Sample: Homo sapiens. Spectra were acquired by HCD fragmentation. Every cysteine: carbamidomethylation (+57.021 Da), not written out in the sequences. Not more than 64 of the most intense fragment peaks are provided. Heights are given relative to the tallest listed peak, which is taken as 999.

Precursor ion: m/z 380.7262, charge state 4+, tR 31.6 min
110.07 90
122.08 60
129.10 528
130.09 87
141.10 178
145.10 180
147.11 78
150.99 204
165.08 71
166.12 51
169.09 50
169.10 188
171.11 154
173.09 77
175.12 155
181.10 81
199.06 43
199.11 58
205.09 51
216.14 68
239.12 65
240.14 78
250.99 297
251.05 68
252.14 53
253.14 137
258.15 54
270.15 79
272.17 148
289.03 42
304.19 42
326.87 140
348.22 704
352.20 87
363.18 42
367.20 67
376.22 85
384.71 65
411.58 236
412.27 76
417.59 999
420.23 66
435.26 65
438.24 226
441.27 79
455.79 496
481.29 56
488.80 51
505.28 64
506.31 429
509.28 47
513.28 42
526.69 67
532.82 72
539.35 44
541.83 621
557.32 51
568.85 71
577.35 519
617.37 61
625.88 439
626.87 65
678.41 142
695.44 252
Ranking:
1) PTAPAATSKPGLRPR (very strong, 99%)
Molecular formula: C66H114N22O19
Explained intensity: 68%
Cleavages seen: 10 of 14
Protein match: G2/mitotic-specific cyclin-B1 (CCNB1, P14635)
Position in protein: 28-42
Observed mass: 1518.876 Da
Annotation: {"141.10": "int. AP-CO", "145.10": "int. TA-CO", "169.10": "int. AP", "171.11": "a2+", "173.09": "int. TA", "175.12": "y1+", "181.10": "b2-H2O+", "199.11": "b2+", "216.14": "int. SK", "240.14": "int. APA", "252.14": "b3-H2O+", "270.15": "b3+", "272.17": "y2+", "304.19": "y8+++", "348.22": "y6++", "367.20": "b4+", "376.22": "prec-H2O++++", "412.27": "y7++", "417.59": "y12+++", "420.23": "b5-H2O+", "438.24": "b5+", "441.27": "y13+++", "455.79": "y8++", "506.31": "y9++", "509.28": "b6+", "532.82": "y10-H2O++", "541.83": "y10++", "577.35": "y11++", "625.88": "y12++", "678.41": "y6-NH3+", "695.44": "y6+"}